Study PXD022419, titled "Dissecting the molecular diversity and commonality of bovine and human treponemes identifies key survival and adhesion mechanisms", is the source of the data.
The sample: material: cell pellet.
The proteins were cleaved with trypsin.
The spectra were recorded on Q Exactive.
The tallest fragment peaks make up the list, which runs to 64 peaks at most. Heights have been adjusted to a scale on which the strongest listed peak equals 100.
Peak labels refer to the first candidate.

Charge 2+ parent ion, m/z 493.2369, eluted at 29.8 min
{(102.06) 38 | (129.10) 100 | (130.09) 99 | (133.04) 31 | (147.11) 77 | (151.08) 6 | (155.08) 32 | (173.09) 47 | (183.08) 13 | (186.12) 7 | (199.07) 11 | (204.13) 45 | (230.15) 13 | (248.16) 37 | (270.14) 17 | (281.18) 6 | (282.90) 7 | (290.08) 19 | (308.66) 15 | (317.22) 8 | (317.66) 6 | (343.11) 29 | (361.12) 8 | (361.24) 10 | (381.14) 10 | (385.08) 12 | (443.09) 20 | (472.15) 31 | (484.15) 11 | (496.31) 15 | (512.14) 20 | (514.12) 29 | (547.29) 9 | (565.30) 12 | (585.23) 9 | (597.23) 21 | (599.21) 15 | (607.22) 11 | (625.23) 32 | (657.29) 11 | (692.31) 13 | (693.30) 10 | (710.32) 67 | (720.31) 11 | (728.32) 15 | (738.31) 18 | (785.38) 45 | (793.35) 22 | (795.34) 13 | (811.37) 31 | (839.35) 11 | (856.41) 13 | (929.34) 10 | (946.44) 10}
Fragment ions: 102.06 [a(1)], 129.10 [y(1)-18], 130.09 [y(1)-17], 133.04 [Imm-C(cam)], 147.11 [y(1)], 173.09 [a(2)], 183.08 [b(2)-18], 230.15 [y(2)-18], 248.16 [y(2)], 343.11 [b(3)-18], 361.12 [b(3)], 361.24 [y(3)], 512.14 [b(4)], 597.23 [a(5)], 607.22 [b(5)-18], 625.23 [b(5)], 710.32 [a(6)], 720.31 [b(6)-18], 738.31 [b(6)], 785.38 [y(6)], 811.37 [a(7)], 839.35 [b(7)], 856.41 [y(7)]
Possible identities:
1) EAC(cam)EILTK and a sodium ion in place of a proton (+21.982 Da), position not fixed by the fragments (confidence 0.90)
From protein: Multiple sugar transport system substrate-binding protein (HMPREF9195_01391, A0AA87NRL8); Neutral mass: 984.459 Da